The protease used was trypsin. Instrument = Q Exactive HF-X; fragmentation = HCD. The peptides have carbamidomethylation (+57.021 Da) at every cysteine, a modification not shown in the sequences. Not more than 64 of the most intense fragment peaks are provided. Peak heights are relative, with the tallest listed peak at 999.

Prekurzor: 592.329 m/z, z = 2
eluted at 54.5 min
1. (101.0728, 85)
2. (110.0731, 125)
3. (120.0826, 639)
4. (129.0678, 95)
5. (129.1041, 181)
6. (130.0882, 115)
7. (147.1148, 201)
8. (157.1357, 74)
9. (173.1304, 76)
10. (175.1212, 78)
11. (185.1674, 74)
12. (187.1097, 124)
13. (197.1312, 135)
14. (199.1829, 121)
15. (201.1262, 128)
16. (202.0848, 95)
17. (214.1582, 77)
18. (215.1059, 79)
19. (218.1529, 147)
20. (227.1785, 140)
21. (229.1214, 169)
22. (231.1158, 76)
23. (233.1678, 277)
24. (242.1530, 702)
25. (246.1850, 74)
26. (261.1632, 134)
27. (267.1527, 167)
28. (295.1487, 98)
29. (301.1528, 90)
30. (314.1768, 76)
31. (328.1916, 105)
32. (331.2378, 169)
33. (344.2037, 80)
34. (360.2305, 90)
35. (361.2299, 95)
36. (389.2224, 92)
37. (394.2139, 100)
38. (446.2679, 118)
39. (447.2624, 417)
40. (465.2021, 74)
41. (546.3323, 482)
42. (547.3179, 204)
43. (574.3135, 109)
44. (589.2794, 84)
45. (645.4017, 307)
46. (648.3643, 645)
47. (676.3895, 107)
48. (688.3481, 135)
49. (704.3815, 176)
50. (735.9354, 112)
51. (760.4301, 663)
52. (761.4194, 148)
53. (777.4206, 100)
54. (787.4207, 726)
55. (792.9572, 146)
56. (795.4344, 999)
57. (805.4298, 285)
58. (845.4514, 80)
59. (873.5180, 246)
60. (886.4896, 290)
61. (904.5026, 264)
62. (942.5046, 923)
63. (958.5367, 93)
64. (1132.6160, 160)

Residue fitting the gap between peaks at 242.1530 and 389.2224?
Here the gap is 147.0694, a match for phenylalanine (F) with its residue mass of 147.0684.

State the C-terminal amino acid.
Lysine, K.

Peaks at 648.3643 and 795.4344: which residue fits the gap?
Observed difference: 147.0701. Matching residue: phenylalanine (F). Residue mass: 147.0684.

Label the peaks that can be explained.
147.1148 y1 +K, 218.1529 y2 +A, 331.2378 y3 +L, 446.2679 y4 +D, 547.3179 y5 +T, 648.3643 y6 +T, 795.4344 y7 +F, 942.5046 y8 +F, 129.0678 b2 +GA, 242.1530 b3 +I, 389.2224 b4 +F, 129.1041 y1-H2O, 130.0882 y1-NH3, 201.1262 y2-NH3, 777.4206 y7-H2O, 101.0728 a2, 214.1582 a3, 361.2299 a4, 229.1214 int. DL, 233.1678 int. IF-CO, 261.1632 int. IF, 267.1527 int. FF-CO, 295.1487 int. FF, 465.2021 int. FTTD, 120.0826 immonium F

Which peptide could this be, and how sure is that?
GAIFFTTDLAK
Conf.: 99%
Also possible: -

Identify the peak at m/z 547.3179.
The identity of the m/z 547.3179 peak is y5: the last 5 residues (TDLAK), charge 1+.

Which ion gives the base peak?
The peak at m/z 795.4344 comes from y7, that is, the last 7 residues (FTTDLAK), charge 1+.